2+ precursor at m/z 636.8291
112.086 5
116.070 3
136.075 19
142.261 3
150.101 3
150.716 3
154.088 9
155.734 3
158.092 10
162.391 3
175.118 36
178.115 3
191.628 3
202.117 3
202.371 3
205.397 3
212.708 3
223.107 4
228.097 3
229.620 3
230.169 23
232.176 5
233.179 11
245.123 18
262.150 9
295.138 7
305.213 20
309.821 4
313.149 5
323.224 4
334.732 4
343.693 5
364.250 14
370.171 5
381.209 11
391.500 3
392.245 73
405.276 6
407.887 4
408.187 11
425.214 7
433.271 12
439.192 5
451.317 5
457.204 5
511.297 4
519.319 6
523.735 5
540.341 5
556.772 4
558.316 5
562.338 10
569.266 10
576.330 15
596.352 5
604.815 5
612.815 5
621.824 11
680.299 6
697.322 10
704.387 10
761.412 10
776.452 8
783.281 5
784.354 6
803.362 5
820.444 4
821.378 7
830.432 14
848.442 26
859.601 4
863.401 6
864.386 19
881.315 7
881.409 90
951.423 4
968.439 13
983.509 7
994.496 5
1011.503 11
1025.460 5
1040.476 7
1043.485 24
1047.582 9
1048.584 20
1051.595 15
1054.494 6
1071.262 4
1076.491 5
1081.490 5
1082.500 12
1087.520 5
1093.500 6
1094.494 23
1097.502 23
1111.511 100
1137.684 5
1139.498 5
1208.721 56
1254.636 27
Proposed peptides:
1. [+304.2071]-SPSQGSYSR, probability 0.99
Theoretical neutral mass: 1271.6431 Da | Bond coverage: 8 of 8 | Order not fixed by the main ion series: none
What each peak is: 881.409 = y(8), 392.245 = b(1), 175.118 = y(1), 848.442 = b(6), 305.213 = cleaved tag, 136.075 = Y immonium, 864.386 = y(8)-NH3, 245.123 = y(2)-NH3, 576.330 = b(3), 830.432 = b(6)-H2O, 364.250 = a(1), 408.187 = y(3)-NH3, 1011.503 = b(7), 761.412 = b(5), 569.266 = y(5), 697.322 = y(6), 158.092 = y(1)-NH3, 704.387 = b(4), 262.150 = y(2), 295.138 = internal PSQ-H2O, 983.509 = a(7), 425.214 = y(3), 863.401 = y(8)-H2O, 784.354 = y(7), 680.299 = y(6)-NH3, 558.316 = b(3)-H2O, 370.171 = internal PSQG, 457.204 = internal PSQGS, 112.086 = R-NH3 immonium, 313.149 = internal PSQ, 820.444 = a(6)

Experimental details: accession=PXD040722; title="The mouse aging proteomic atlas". The sample under study is from Mus musculus. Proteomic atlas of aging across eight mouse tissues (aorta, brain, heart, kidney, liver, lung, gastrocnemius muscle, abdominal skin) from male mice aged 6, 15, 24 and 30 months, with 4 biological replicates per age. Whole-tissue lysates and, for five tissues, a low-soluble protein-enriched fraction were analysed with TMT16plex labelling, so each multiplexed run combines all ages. Experimental condition: strain: C57BL/6J; genotype: wild type; mixed in run: ages 6, 15, 24 and 30 months. The digesting enzyme was trypsin. The peptides were measured on Orbitrap Fusion Lumos.